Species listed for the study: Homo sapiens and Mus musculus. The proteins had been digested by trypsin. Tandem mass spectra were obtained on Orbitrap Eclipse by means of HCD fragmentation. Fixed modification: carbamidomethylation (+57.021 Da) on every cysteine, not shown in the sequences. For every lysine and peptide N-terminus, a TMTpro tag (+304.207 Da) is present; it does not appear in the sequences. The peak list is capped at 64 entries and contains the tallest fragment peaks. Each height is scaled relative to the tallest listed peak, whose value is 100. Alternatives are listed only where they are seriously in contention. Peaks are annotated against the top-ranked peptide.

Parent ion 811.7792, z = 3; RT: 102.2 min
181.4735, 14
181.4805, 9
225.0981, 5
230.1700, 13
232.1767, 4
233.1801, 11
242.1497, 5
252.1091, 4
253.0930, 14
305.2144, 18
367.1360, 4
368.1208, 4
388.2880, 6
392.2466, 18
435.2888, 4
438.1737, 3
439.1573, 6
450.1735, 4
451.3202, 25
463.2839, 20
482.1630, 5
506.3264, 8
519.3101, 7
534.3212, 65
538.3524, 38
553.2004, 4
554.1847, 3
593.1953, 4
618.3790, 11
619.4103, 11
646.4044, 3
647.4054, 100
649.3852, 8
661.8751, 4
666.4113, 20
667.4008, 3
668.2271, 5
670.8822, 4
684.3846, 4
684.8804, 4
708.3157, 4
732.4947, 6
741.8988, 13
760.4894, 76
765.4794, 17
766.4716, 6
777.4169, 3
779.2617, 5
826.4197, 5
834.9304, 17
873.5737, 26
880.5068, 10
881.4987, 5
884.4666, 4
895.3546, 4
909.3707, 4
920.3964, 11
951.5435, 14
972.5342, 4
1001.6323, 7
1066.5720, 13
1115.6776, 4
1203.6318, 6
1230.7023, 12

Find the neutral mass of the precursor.
The neutral mass is 2432.316 Da, from (m/z − 1.00728) × 3.

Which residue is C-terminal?
K = lysine.

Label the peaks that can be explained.
451.3202 = y1, 538.3524 = y2, 666.4113 = y3, 765.4794 = y4, 880.5068 = y5, 951.5435 = y6, 1066.5720 = y7, 1203.6318 = y8, 392.2466 = b1, 463.2839 = b2, 534.3212 = b3, 647.4054 = b4, 760.4894 = b5, 873.5737 = b6, 1001.6323 = b7, 1115.6776 = b8, 1230.7023 = b9, 684.3846 = b10^2+, 741.8988 = b11^2+, 777.4169 = b12^2+, 834.9304 = b13^2+, 884.4666 = b14^2+, 649.3852 = y3-17, 826.4197 = b13-17^2+, 435.2888 = a2, 506.3264 = a3, 619.4103 = a4, 732.4947 = a5, 225.0981 = internal DH-28, 242.1497 = internal LQ, 253.0930 = internal DH, 367.1360 = internal NDH, 368.1208 = internal DHN[Deamidated], 439.1573 = internal DHN[Deamidated]A, 482.1630 = internal NDHN[Deamidated], 305.2144 = intact tag, 684.8804 = b10^2+ isotope

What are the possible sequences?
1. SAALLLQNDHN[Deamidated]ADVQSK	99%

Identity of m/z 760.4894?
For m/z 760.4894, the assignment is b5: the first 5 residues (SAALL), charge 1+.